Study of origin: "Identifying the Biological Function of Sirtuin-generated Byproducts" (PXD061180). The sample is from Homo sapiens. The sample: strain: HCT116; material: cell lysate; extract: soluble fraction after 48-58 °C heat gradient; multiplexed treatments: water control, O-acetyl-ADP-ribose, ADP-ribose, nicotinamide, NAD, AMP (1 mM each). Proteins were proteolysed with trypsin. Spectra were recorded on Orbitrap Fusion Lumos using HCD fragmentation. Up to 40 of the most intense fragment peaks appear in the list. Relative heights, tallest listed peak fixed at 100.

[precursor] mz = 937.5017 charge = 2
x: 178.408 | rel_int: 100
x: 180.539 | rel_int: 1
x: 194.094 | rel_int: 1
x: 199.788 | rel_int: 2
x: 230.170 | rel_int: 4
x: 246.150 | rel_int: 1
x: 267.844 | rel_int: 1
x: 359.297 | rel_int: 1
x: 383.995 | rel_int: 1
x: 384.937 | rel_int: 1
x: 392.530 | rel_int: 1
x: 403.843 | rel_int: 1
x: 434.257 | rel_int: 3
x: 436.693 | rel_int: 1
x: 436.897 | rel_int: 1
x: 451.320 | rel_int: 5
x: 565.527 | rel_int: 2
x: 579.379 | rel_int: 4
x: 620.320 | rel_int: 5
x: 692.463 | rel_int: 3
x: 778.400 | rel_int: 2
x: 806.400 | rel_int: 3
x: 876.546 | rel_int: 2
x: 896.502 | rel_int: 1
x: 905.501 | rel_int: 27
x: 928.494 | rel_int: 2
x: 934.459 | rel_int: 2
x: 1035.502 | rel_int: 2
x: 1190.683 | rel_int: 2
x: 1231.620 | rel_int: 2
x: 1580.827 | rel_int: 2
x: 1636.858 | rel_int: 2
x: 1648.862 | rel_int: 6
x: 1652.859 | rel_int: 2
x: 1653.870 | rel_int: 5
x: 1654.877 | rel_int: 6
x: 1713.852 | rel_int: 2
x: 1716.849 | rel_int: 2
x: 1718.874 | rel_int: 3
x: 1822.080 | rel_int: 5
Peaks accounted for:
451.32,y1 +K(tmtpro)
579.38,y2 +Q
692.46,y3 +I
434.26,b1 +(tmtpro)-E
620.32,b3 +GE
806.40,b4 +W
934.46,b5 +Q
1035.50,b6 +T
876.55,y5-CH4SO
1190.68,y7-CH4SO
1231.62,b8-CH4SO
778.40,a4
905.50,precursor-CH4SO++
928.49,precursor-H2O++
Candidate: (tmtpro)-EGEWQTM(ox)IQK(tmtpro)
How sure: highly likely
Modified residues: a TMTpro tag on the N-terminus, oxidation on M7 and a TMTpro tag on K10
Chemical formula: C70[13C]14H134N16[15N]4O25S
Cleavages seen: 8 of 9
Protein's organism: Homo sapiens